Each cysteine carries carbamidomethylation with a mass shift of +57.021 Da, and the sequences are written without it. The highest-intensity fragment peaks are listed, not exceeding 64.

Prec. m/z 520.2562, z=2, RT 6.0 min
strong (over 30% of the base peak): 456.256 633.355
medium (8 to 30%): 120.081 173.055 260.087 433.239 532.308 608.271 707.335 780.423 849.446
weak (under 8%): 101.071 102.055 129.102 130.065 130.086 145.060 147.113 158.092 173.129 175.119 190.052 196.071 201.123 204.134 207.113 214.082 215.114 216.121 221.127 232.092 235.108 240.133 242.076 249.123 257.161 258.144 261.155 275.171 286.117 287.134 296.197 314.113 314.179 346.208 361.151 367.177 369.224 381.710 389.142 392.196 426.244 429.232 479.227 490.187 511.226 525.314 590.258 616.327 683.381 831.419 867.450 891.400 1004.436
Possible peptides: {"DGSFTVSAQK": "99%"}
Modifications: none | Monoisotopic mass: 1038.4982 Da | Precursor mass error: -0.3 ppm | Backbone bonds with an ion: 8 of 9 | Precursor neutral mass: 1038.498 Da | Order not shown by the fragments: D1-G2
Marked peaks:
* 147.11 = y1
* 275.17 = y2
* 346.21 = y3
* 433.24 = y4
* 532.31 = y5
* 633.36 = y6
* 780.42 = y7
* 867.45 = y8
* 173.06 = b2
* 260.09 = b3
* 129.10 = y1-H2O
* 130.09 = y1-NH3
* 257.16 = y2-H2O
* 258.14 = y2-NH3
* 616.33 = y6-NH3
* 381.71 = y7-H2O^2
* 849.45 = y8-H2O
* 242.08 = b3-H2O
* 389.14 = b4-H2O
* 490.19 = b5-H2O
* 145.06 = a2
* 232.09 = a3
* 173.13 = internal TV-CO
* 201.12 = internal TV
* 207.11 = internal SF-CO
* 221.13 = internal FT-CO
* 235.11 = internal SF
* 249.12 = internal FT
* 287.13 = internal SAQ
* 101.07 = imm Q
* 120.08 = imm F

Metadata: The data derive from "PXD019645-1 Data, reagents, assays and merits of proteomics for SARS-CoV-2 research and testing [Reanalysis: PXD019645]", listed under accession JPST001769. The enzyme used for digestion was trypsin. The spectra were recorded on Orbitrap Fusion Lumos.